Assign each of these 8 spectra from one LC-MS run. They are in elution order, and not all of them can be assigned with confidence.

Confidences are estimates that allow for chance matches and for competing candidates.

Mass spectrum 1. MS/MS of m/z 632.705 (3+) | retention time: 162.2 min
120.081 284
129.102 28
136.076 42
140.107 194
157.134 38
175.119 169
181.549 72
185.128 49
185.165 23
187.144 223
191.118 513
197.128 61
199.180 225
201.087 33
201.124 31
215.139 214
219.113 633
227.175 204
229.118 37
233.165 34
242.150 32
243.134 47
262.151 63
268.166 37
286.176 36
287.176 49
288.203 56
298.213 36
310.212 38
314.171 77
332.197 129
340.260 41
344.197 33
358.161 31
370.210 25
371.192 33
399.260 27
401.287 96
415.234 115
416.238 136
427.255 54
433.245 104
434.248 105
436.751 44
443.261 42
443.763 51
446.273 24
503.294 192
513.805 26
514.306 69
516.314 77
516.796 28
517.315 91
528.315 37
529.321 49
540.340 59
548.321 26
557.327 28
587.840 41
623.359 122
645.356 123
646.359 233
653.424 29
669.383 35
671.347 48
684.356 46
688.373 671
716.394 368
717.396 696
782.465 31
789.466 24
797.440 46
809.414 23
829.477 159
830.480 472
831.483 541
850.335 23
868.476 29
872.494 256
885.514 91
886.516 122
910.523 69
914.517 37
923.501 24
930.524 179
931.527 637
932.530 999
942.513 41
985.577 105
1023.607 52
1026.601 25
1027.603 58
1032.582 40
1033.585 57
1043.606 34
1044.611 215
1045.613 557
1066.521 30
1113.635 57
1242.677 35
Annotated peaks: no assignments
Potential peptides: none found

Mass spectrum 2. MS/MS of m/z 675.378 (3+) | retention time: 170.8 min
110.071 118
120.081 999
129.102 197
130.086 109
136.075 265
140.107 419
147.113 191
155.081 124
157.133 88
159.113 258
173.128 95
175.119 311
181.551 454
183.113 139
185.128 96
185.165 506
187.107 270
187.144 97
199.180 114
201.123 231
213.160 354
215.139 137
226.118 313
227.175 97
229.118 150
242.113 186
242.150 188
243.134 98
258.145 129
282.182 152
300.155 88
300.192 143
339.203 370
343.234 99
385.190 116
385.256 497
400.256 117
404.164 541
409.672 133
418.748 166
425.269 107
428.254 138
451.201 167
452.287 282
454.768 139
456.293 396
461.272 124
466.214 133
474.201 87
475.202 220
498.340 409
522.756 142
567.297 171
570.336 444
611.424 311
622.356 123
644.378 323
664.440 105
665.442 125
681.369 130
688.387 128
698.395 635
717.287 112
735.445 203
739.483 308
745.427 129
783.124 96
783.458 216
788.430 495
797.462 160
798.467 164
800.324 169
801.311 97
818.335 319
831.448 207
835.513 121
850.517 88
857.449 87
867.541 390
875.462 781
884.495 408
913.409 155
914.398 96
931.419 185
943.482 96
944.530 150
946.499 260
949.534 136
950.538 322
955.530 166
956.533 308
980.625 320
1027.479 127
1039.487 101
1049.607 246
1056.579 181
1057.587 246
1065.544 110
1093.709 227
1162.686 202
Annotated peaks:
| m/z | ion |
|---|---|
| 175.119 | y1 |
| 385.256 | y3 |
| 409.672 | b6^2 |
| 452.287 | int QLLP |
| 466.214 | b7^2 |
| 474.201 | b3 |
| 498.340 | y4 |
| 522.756 | b8^2 |
| 611.424 | y5 |
| 717.287 | b5 |
| 739.483 | y6 |
| 800.324 | b6-18 |
| 801.311 | b6-17 |
| 818.335 | b6 |
| 850.517 | y7-17 |
| 867.541 | y7 |
| 913.409 | b7-18 |
| 914.398 | b7-17 |
| 931.419 | b7 |
| 980.625 | y8 |
| 1027.479 | b8-17 |
| 1093.709 | y9 |
Potential peptides:
- C[+57.0215]K[+56.0262]EENTIILQQLLPLR	fairly confident
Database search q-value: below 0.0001

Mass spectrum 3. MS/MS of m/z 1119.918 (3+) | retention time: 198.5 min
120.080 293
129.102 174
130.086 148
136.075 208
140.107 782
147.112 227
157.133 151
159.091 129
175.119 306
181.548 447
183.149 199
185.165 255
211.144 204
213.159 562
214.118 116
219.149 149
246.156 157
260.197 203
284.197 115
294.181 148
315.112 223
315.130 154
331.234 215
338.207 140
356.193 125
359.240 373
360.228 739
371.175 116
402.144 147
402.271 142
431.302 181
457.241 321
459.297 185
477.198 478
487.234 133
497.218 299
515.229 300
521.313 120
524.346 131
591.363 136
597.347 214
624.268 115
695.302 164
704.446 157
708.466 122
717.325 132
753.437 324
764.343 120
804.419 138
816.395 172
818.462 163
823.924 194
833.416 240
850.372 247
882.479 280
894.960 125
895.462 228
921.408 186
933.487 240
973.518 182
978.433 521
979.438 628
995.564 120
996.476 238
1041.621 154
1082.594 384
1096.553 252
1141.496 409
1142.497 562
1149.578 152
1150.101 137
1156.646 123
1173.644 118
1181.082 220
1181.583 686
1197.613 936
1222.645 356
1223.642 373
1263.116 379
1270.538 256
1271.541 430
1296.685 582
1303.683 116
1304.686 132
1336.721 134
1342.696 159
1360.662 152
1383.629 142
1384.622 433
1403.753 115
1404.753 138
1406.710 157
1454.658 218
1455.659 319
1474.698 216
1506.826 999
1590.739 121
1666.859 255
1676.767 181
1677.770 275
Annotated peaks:
| m/z | ion |
|---|---|
| 120.080 | F immonium |
| 129.102 | y1-18 |
| 130.086 | y1-17 |
| 136.075 | Y immonium |
| 147.112 | y1 |
| 185.165 | a2 |
| 213.159 | b2 |
| 260.197 | y2 |
| 315.112 | int PGC[+57.0215] |
| 331.234 | y3 |
| 360.228 | b3 |
| 402.144 | int PGC[+57.0215]S |
| 402.271 | y4 |
| 431.302 | a4 |
| 459.297 | b4 |
| 515.229 | int PGC[+57.0215]SI |
| 524.346 | int PLTIV |
| 708.466 | int PLTIVK[+56.0262] |
| 818.462 | y8 |
| 933.487 | y9 |
| 973.518 | b9 |
| 1096.553 | y10 |
| 1360.662 | y12 |
| 1474.698 | y14 |
| 1676.767 | y16 |
| 1677.770 | y16 isotope |
Potential peptides:
- IVFVPGC[+57.0215]SIPLTIVK[+56.0262]SDGGYTYDTSDLAAIK at M+1	fairly confident
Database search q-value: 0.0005

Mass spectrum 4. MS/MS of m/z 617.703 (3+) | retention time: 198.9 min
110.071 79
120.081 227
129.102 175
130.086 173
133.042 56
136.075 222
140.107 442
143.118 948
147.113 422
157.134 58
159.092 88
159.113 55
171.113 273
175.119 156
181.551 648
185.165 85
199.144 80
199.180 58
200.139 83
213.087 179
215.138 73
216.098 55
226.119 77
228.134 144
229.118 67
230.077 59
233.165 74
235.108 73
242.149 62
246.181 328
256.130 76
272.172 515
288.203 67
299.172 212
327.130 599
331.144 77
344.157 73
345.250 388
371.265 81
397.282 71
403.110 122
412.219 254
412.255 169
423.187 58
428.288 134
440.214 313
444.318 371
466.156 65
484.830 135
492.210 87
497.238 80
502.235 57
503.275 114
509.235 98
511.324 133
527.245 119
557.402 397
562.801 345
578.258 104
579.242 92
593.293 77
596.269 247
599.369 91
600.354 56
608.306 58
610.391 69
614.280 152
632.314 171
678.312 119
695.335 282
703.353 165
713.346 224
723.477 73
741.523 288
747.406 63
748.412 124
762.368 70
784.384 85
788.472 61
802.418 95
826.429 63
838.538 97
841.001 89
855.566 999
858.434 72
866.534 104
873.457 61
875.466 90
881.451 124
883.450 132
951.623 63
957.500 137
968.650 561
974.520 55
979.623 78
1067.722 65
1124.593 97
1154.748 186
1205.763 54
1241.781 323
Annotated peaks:
| m/z | ion |
|---|---|
| 129.102 | y1-18 |
| 130.086 | y1-17 |
| 143.118 | a2 |
| 147.113 | y1 |
| 171.113 | b2 |
| 246.181 | y2 |
| 327.130 | int PDN |
| 345.250 | y3 |
| 371.265 | y6^2 |
| 397.282 | int K[+56.0262]LV |
| 412.255 | int LNK[+56.0262] |
| 428.288 | y7^2 |
| 440.214 | int LPDN |
| 444.318 | y4 |
| 484.830 | y8^2 |
| 497.238 | b5 |
| 511.324 | int VLNK[+56.0262] |
| 527.245 | int PDNIS |
| 557.402 | y5 |
| 593.293 | b6-17 |
| 614.280 | int PDNISS |
| 741.523 | y6 |
| 784.384 | b8 |
| 838.538 | y7-17 |
| 841.001 | y15^2 |
| 855.566 | y7 |
| 883.450 | b9 |
| 951.623 | y8-17 |
| 968.650 | y8 |
| 1067.722 | y9 |
| 1154.748 | y10 |
| 1241.781 | y11 |
Potential peptides:
- GLPDNISSVLNK[+56.0262]LVVVK	fairly confident
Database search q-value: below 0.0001

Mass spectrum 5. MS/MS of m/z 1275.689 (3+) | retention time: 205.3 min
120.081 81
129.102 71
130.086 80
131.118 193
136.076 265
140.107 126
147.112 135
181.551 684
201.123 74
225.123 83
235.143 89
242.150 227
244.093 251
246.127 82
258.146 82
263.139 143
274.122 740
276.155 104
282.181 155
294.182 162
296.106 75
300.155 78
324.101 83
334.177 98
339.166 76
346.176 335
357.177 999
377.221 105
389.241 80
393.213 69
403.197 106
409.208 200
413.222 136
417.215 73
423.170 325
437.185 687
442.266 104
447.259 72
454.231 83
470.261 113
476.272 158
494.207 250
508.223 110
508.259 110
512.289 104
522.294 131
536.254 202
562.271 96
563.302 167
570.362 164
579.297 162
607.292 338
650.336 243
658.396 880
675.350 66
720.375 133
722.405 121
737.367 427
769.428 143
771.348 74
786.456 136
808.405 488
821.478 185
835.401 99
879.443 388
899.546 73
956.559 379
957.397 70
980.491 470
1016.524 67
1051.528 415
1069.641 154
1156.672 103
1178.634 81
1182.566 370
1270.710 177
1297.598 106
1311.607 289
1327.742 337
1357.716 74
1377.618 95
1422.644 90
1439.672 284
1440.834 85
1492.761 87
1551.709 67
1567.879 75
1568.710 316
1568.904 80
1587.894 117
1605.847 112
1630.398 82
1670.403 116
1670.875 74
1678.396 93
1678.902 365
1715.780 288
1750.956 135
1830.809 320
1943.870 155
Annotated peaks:
| m/z | ion |
|---|---|
| 120.081 | F immonium |
| 129.102 | y1-18 |
| 130.086 | y1-17 |
| 136.076 | Y immonium |
| 147.112 | y1 |
| 225.123 | b2-17 |
| 242.150 | b2 |
| 258.146 | int SLG |
| 294.182 | int PPV |
| 339.166 | b3-18 |
| 357.177 | b3 |
| 377.221 | y3 |
| 409.208 | int PPVD |
| 413.222 | int PK[+56.0262]M |
| 442.266 | a4 |
| 454.231 | int QDLP |
| 470.261 | b4 |
| 512.289 | int PK[+56.0262]MV |
| 522.294 | int PPVDL |
| 658.396 | y5 |
| 769.428 | y6-17 |
| 786.456 | y6 |
| 899.546 | y7 |
| 956.559 | y8 |
| 1069.641 | y9 |
| 1156.672 | y10 |
| 1270.710 | y11 |
| 1327.742 | y12 |
| 1440.834 | y13 |
| 1587.894 | y14 |
| 1678.396 | y30^2 |
| 1750.956 | y15 |
Potential peptides:
- IQDLPPVDLSLVNKDENAIYFLGNSLGLQPK[+56.0262]MVK	tentative

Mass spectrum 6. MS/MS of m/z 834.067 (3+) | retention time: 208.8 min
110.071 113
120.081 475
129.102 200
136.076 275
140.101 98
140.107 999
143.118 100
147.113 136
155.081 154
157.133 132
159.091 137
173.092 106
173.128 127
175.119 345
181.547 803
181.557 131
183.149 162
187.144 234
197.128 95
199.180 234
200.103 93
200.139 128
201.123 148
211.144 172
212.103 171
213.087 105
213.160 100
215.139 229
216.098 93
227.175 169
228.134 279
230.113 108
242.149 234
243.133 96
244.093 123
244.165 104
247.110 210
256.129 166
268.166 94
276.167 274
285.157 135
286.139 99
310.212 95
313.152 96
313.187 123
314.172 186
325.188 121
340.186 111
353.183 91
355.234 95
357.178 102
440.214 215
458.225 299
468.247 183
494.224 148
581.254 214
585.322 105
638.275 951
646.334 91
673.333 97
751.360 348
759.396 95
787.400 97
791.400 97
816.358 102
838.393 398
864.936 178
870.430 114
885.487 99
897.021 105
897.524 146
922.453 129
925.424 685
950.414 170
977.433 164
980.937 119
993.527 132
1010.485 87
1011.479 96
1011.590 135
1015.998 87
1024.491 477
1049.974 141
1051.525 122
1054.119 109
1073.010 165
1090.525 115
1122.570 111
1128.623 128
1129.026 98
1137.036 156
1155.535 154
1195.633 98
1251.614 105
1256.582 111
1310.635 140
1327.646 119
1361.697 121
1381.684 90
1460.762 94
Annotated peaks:
| m/z | ion |
|---|---|
| 120.081 | F immonium |
| 175.119 | y1 |
| 340.186 | int PLE |
| 440.214 | b4-18 |
| 458.225 | b4 |
| 468.247 | int PLEQ |
| 494.224 | y4 |
| 581.254 | y5 |
| 638.275 | y6 |
| 673.333 | b12^2 |
| 751.360 | y7 |
| 838.393 | y8 |
| 925.424 | y9 |
| 1024.491 | y10 |
| 1155.535 | y11 |
| 1256.582 | y12 |
| 1327.646 | b12-18 |
Potential peptides:
- GSEK[+56.0262]PLEQTFATMVSSLGSGMMR	fairly confident
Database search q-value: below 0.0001

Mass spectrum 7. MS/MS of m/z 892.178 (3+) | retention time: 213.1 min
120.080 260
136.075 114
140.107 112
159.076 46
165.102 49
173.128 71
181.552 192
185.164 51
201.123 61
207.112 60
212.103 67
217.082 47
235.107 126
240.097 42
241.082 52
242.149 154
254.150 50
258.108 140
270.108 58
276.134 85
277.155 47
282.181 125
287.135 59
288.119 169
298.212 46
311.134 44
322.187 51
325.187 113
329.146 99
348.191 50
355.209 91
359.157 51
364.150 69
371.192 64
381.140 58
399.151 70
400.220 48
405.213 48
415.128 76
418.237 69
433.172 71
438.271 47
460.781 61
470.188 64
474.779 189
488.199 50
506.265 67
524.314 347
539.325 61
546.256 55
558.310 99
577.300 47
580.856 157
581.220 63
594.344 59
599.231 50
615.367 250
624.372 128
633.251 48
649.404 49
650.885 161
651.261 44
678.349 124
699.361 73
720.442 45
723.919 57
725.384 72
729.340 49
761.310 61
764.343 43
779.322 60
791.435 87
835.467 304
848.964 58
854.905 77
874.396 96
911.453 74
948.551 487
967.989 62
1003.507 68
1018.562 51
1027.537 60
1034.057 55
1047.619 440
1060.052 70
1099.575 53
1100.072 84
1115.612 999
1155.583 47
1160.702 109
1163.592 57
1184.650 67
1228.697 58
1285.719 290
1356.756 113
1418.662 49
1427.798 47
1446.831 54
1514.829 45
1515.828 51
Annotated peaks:
| m/z | ion |
|---|---|
| 159.076 | int SA |
| 173.128 | int IS-28 |
| 201.123 | int IS |
| 212.103 | int PN |
| 242.149 | int AGI |
| 270.108 | int TAD-18 |
| 287.135 | int SAAG |
| 288.119 | int TAD |
| 298.212 | int ILA |
| 322.187 | b2 |
| 325.187 | int IPN |
| 418.237 | b7^2 |
| 438.271 | int IPNL |
| 474.779 | b8^2 |
| 506.265 | y4 |
| 524.314 | b9^2 |
| 558.310 | y10^2 |
| 577.300 | y5 |
| 580.856 | b10^2 |
| 615.367 | b11-18^2 |
| 624.372 | b11^2 |
| 649.404 | b5 |
| 650.885 | b12-18^2 |
| 678.349 | y6 |
| 720.442 | b6 |
| 723.919 | b14^2 |
| 791.435 | y7 |
| 835.467 | b7 |
| 948.551 | b8 |
| 1018.562 | y9 |
| 1047.619 | b9 |
| 1115.612 | y10 |
| 1160.702 | b10 |
| 1228.697 | y11 |
| 1285.719 | y12 |
| 1356.756 | y13 |
| 1427.798 | y14 |
| 1446.831 | b14 |
| 1514.829 | y15 |
| 1515.828 | y15 isotope |
Potential peptides:
- K[+56.0262]HTILADIVISAAGIPNLITADMIK	fairly confident
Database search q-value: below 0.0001

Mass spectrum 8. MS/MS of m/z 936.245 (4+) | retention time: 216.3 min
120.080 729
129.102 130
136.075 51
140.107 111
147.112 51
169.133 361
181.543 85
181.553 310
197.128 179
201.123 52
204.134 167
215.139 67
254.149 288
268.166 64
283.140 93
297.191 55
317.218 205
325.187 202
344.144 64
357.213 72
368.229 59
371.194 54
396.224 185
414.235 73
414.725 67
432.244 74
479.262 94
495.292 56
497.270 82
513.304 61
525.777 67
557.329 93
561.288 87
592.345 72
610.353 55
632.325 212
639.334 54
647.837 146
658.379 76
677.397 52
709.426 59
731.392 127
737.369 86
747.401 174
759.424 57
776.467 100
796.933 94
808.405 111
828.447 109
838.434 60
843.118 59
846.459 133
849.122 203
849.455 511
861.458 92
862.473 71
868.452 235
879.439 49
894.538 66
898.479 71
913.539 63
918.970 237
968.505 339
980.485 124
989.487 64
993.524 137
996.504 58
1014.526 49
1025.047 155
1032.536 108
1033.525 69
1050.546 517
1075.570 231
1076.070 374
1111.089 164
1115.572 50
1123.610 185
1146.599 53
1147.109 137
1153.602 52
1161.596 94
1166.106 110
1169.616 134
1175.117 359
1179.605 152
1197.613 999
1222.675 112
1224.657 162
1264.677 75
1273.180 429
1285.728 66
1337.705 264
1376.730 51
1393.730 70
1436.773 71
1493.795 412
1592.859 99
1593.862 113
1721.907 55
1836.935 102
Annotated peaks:
| m/z | ion |
|---|---|
| 120.080 | F immonium |
| 129.102 | y1-18 |
| 147.112 | y1 |
| 169.133 | int PV-28 |
| 197.128 | int PV |
| 201.123 | int SL |
| 204.134 | y2 |
| 215.139 | int LT |
| 254.149 | int PVG |
| 317.218 | y3 |
| 325.187 | int PVGA |
| 344.144 | int VDE |
| 357.213 | b3 |
| 371.194 | int VGVD |
| 396.224 | int PVGAA |
| 414.235 | y4-18 |
| 414.725 | b8-18^2 |
| 432.244 | y4 |
| 497.270 | b9^2 |
| 525.777 | b10^2 |
| 557.329 | b5 |
| 561.288 | y5 |
| 632.325 | y6 |
| 647.837 | b12^2 |
| 658.379 | b6 |
| 731.392 | y7 |
| 747.401 | y14^2 |
| 759.424 | b7 |
| 828.447 | b8-18 |
| 838.434 | b17-18^2 |
| 846.459 | b8 |
| 849.122 | y25^3 |
| 849.455 | y25^3 isotope |
| 861.458 | y16^2 |
| 868.452 | y8 |
| 918.970 | y17^2 |
| 968.505 | y18^2 |
| 993.524 | b9 |
| 1025.047 | y19^2 |
| 1032.536 | b10-18 |
| 1033.525 | b10-17 |
| 1050.546 | b10 |
| 1111.089 | y21^2 |
| 1123.610 | y10 |
| 1146.599 | y22^2 |
| 1147.109 | y22^2 isotope |
| 1153.602 | b23^2 |
| 1166.106 | y23-18^2 |
| 1169.616 | a11 |
| 1175.117 | y23^2 |
| 1179.605 | b11-18 |
| 1197.613 | b11 |
| 1222.675 | y11 |
| 1224.657 | y24^2 |
| 1273.180 | y25^2 |
| 1337.705 | y12 |
| 1393.730 | b13 |
| 1436.773 | y13 |
| 1493.795 | y14 |
| 1721.907 | y16 |
| 1836.935 | y17 |
Potential peptides:
- KLDSLTTSFGFPVGAATLVDEVGVDVAK[+56.0262]HVAEDLGK	fairly confident
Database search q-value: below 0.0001

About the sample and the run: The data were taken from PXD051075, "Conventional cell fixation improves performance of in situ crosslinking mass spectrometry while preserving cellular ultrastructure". Species listed for the study: Escherichia coli and Homo sapiens. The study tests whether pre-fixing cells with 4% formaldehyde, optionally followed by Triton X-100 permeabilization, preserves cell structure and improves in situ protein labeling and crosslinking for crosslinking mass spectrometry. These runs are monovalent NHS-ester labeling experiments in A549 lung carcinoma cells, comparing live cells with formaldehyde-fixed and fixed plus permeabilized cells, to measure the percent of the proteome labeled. Conditions of this sample: strain: A549; material: cells; treatment: no fixation; dose: 1 mM labeling reagent; time: 30 min labeling; medium: Ham's F-12K with 10% FBS. Proteins were digested with trypsin. Fragmentation: HCD; instrument: Orbitrap Eclipse.